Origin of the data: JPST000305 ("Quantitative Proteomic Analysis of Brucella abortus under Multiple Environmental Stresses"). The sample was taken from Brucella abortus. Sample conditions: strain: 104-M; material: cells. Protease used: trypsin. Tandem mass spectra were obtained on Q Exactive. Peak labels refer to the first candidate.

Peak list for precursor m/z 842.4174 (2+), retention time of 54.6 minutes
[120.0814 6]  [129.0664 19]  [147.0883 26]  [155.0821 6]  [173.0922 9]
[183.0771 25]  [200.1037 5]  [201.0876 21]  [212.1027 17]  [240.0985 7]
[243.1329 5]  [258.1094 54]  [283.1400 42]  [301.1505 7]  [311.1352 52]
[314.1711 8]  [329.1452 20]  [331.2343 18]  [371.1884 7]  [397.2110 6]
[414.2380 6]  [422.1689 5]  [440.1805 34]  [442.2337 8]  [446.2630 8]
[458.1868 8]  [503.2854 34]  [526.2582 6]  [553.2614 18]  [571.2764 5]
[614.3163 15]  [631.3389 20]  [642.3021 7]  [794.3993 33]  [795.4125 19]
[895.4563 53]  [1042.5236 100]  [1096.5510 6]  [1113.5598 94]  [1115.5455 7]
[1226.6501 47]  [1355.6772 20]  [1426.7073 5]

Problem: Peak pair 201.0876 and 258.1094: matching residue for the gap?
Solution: gap=57.0218; residue=glycine (G); residue mass=57.0215

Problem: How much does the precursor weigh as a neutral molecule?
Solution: A neutral mass of 1682.820 Da follows from (m/z − 1.00728) × 2.

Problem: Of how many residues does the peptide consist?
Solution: The peptide is 16 residues long.

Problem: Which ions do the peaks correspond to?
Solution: 331.23 = y3, 446.26 = y4, 503.29 = y5, 631.34 = y6, 794.40 = y7, 895.46 = y8, 1042.52 = y9, 1113.56 = y10, 1226.65 = y11, 1355.68 = y12, 1426.71 = y13, 201.09 = b2, 258.11 = b3, 329.15 = b4, 458.19 = b5, 571.28 = b6, 642.30 = b7, 614.32 = y6-NH3, 1096.55 = y10-NH3, 183.08 = b2-H2O, 240.10 = b3-H2O, 311.14 = b4-H2O, 440.18 = b5-H2O, 553.26 = b6-H2O, 173.09 = a2, 301.15 = a4, 129.07 = AG internal, 200.10 = AGA internal, 243.13 = EL internal, 314.17 = AEL internal, 120.08 = Imm-F

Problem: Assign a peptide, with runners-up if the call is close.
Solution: EAGAELAFTYQGDALK, 0.99

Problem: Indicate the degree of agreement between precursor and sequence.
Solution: The m/z should be 842.4149 in theory, so the error is +3.0 ppm.

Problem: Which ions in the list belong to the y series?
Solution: y3, y4, y5, y6, y7, y8, y9, y10, y11, y12 and y13.